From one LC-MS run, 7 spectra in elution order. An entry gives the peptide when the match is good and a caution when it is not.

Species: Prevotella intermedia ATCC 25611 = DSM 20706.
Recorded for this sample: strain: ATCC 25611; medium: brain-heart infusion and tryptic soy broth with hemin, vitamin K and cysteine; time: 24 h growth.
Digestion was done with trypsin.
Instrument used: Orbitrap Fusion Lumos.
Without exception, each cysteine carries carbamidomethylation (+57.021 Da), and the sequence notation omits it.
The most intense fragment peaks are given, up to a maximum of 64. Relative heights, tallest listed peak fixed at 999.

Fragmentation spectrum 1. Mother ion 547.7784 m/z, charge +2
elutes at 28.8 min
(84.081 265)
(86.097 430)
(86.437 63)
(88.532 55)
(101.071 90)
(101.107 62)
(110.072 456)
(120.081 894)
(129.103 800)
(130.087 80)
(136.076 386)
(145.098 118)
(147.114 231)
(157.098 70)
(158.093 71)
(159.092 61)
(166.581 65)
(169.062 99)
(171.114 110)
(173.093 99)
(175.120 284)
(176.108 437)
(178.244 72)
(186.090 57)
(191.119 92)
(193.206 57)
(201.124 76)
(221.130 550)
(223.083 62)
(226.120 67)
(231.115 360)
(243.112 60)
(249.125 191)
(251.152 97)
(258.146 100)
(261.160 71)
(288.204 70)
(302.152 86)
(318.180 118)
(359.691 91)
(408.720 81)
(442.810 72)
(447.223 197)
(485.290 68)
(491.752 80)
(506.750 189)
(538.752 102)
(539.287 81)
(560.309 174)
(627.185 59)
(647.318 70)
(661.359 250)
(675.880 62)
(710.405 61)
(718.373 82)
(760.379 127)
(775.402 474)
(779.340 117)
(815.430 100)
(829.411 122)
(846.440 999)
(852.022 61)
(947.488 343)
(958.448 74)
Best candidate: FTANTIEE(me)R
Conf.: 0.85
Lower-ranked matches: FTANTIE(me)ER (0.05)
Same sequence; the site is what is uncertain.
PTMs: methylation on E8 | Mass error: +1.7 ppm | Neutral mass: 1093.542 Da
Identified fragments (best match): 175.120 (y1); 318.180 (y2); 447.223 (y3); 560.309 (y4); 661.359 (y5); 775.402 (y6); 846.440 (y7); 947.488 (y8); 249.125 (b2); 158.093 (y1-NH3); 829.411 (y7-NH3); 231.115 (b2-H2O); 302.152 (b3-H2O); 221.130 (a2); 145.098 (int TA-CO); 173.093 (int TA); 186.090 (int AN); 86.097 (imm. L/I); 120.081 (imm. F)

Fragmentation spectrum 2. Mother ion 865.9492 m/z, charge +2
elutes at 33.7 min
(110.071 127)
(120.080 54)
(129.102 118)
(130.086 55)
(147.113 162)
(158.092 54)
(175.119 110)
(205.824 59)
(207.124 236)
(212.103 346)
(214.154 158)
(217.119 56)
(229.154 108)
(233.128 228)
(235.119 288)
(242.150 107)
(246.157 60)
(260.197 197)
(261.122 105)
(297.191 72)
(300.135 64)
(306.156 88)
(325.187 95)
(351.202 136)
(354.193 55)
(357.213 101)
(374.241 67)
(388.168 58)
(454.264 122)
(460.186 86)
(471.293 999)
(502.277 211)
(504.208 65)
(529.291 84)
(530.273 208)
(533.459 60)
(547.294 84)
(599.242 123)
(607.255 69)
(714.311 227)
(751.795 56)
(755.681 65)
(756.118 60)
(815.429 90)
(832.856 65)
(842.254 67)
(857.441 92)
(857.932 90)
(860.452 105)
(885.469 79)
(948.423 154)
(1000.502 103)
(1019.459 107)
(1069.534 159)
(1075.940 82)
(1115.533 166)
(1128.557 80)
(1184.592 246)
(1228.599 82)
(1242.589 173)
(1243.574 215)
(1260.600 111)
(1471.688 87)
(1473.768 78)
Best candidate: QLAPHPW(ox)DALDPNLK
Conf.: 0.65
Lower-ranked matches: QLAPHP(ox)WDALDPNLK (0.05); other (0.30)
Same sequence; the site is what is uncertain.
Neutral mass: 1729.884 Da
Identified fragments (best match): 147.113 (y1); 260.197 (y2); 374.241 (y3); 471.293 (y4); 885.469 (y8); 1184.592 (y10); 242.150 (b2); 547.294 (b5); 1260.600 (b11); 1471.688 (b13); 129.102 (y1-H2O); 130.086 (y1-NH3); 357.213 (y3-NH3); 454.264 (y4-NH3); 1069.534 (y9-H2O); 529.291 (b5-H2O); 530.273 (b5-NH3); 1128.557 (b10-NH3); 1242.589 (b11-H2O); 1243.574 (b11-NH3); 214.154 (a2); 857.441 (p-NH3++); 207.124 (int PH-CO); 212.103 (int PN); 235.119 (int PH); 300.135 (int PW(ox)); 306.156 (int APH); 325.187 (int PNL); 714.311 (int PW(ox)DALD); 110.071 (imm. H)

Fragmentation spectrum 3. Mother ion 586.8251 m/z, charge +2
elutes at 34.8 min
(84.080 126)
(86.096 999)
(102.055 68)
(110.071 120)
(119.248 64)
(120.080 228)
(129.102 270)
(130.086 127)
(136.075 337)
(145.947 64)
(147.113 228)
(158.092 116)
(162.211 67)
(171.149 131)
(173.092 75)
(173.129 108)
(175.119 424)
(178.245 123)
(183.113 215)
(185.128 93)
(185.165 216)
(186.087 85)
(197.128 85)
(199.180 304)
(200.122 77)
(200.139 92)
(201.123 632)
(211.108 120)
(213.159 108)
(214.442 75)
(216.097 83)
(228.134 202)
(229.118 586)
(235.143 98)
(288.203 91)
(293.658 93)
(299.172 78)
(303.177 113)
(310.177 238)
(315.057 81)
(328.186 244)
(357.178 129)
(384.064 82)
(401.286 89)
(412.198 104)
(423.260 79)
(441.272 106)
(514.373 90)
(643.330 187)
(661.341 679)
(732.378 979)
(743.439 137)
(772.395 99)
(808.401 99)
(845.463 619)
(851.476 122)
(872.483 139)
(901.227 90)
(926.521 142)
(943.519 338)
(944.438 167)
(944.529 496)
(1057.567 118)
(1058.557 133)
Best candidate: EVVLAGW(ox)VQR
Conf.: 0.70
Lower-ranked matches: other (0.30)
Neutral mass: 1171.636 Da
Identified fragments: 175.119 (y1); 303.177 (y2); 661.341 (y5); 732.378 (y6); 845.463 (y7); 944.529 (y8); 229.118 (b2); 328.186 (b3); 441.272 (b4); 158.092 (y1-NH3); 211.108 (b2-H2O); 310.177 (b3-H2O); 423.260 (b4-H2O); 102.055 (a1); 201.123 (a2); 185.128 (int LA); 185.165 (int VL-CO); 200.139 (int VQ-CO); 213.159 (int VL); 228.134 (int VQ); 86.096 (imm. L/I)

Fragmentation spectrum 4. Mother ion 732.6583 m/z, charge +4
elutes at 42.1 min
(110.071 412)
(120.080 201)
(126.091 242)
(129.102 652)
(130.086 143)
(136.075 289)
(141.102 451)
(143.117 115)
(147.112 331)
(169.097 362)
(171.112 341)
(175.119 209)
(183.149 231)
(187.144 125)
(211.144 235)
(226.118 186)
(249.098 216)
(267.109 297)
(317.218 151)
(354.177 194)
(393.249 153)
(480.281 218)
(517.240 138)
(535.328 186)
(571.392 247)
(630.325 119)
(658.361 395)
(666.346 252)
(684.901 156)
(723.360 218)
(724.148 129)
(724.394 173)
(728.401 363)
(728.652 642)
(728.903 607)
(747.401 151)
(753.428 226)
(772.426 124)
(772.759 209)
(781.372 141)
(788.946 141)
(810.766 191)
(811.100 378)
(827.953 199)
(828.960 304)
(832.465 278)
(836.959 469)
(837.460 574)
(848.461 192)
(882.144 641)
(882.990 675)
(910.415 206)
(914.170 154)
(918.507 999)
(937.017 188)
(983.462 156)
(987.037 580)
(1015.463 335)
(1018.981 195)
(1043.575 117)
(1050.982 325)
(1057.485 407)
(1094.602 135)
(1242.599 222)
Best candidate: none found
Neutral mass: 2926.604 Da

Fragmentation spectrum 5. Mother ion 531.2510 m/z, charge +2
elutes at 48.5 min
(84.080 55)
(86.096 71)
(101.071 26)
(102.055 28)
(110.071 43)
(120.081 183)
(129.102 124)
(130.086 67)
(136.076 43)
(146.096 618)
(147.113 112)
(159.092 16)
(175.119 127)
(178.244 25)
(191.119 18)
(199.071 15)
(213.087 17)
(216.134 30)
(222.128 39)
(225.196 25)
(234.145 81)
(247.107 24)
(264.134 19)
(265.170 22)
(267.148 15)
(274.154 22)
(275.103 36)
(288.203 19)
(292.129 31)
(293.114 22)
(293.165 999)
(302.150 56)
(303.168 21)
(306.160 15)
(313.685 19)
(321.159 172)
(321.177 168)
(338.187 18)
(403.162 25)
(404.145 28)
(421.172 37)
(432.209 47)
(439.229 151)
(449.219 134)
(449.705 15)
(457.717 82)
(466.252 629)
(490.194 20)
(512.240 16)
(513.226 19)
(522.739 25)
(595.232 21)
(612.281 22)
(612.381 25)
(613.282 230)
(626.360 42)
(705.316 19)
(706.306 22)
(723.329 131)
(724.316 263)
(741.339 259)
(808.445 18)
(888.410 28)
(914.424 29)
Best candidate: (+26)-FFQYESSK
Conf.: 0.75
Lower-ranked matches: other (0.25)
Neutral mass: 1060.487 Da
Identified fragments: 147.113 (y1); 234.145 (y2); 321.177 (y3); 613.282 (y5); 741.339 (y6); 888.410 (y7); 321.159 (b2); 449.219 (b3); 612.281 (b4); 129.102 (y1-H2O); 130.086 (y1-NH3); 216.134 (y2-H2O); 303.168 (y3-H2O); 432.209 (y4-H2O); 723.329 (y6-H2O); 724.316 (y6-NH3); 146.096 (a1); 293.165 (a2); 522.739 (p-NH3++); 264.134 (int QY-CO); 275.103 (int YE-H2O); 292.129 (int QY); 293.114 (int YE); 403.162 (int QYE-H2O); 421.172 (int QYE); 84.080 (imm. K-NH3); 101.071 (imm. Q); 102.055 (imm. E); 120.081 (imm. F); 136.076 (imm. Y)

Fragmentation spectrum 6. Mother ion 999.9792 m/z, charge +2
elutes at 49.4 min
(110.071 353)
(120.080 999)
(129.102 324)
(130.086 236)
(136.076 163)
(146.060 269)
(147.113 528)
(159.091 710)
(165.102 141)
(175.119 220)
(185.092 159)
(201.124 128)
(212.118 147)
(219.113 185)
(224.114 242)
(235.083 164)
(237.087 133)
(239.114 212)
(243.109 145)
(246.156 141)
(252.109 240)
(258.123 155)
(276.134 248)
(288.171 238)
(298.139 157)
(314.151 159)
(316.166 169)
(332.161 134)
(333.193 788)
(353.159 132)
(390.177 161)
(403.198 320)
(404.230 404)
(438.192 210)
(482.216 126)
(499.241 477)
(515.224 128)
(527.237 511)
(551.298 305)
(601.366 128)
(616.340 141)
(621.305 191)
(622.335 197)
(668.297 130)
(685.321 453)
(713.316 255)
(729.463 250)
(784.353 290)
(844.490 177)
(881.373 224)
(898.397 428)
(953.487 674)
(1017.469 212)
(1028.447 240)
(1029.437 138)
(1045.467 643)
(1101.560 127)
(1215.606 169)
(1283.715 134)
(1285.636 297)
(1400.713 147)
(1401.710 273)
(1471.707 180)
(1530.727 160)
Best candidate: FQNHWANFPSFAFAWK selected as M+1
Conf.: 0.99
Lower-ranked matches: nothing close
PTMs: none | Neutral mass: 1997.944 Da (M+1 peak)
Identified fragments: 147.113 (y1); 333.193 (y2); 404.230 (y3); 551.298 (y4); 622.335 (y5); 953.487 (y8); 1285.636 (y11); 1471.707 (y12); 276.134 (b2); 390.177 (b3); 527.237 (b4); 713.316 (b5); 784.353 (b6); 898.397 (b7); 1045.467 (b8); 129.102 (y1-H2O); 130.086 (y1-NH3); 316.166 (y2-NH3); 258.123 (b2-H2O); 881.373 (b7-NH3); 1028.447 (b8-NH3); 499.241 (a4); 685.321 (a5); 1017.469 (a8); 185.092 (int PS); 219.113 (int FA); 224.114 (int NH-CO); 243.109 (int QN); 252.109 (int NH); 314.151 (int FPS-H2O); 332.161 (int FPS); 403.198 (int PSFA); 438.192 (int NHW); 621.305 (int PSFAFA); 110.071 (imm. H); 120.080 (imm. F); 159.091 (imm. W)

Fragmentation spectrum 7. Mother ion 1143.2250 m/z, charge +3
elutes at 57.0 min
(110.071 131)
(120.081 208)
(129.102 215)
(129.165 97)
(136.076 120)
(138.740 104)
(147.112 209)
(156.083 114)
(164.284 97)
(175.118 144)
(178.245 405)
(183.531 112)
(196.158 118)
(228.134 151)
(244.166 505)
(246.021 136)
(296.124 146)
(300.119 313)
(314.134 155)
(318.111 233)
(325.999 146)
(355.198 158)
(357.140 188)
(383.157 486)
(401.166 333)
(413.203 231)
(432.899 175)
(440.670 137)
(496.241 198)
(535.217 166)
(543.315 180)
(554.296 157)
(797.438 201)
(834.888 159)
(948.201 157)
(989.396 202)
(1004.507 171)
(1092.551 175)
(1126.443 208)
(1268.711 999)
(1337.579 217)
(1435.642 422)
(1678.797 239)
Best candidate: (+26)-TGDTLCDEAHPIVLESM(ox)TFPDTVISIAVEPK
Conf.: 0.40
Lower-ranked matches: other (0.60)
Neutral mass: 3426.653 Da
Identified fragments: 147.112 (y1); 244.166 (y2); 543.315 (y5); 1268.711 (y12); 300.119 (b3); 401.166 (b4); 989.396 (b9); 1126.443 (b10); 1435.642 (b13); 129.102 (y1-H2O); 355.198 (y3-H2O); 383.157 (b4-H2O); 496.241 (b5-H2O); 296.124 (int PDT-H2O); 314.134 (int PDT); 413.203 (int PDTV); 110.071 (imm. H); 120.081 (imm. F)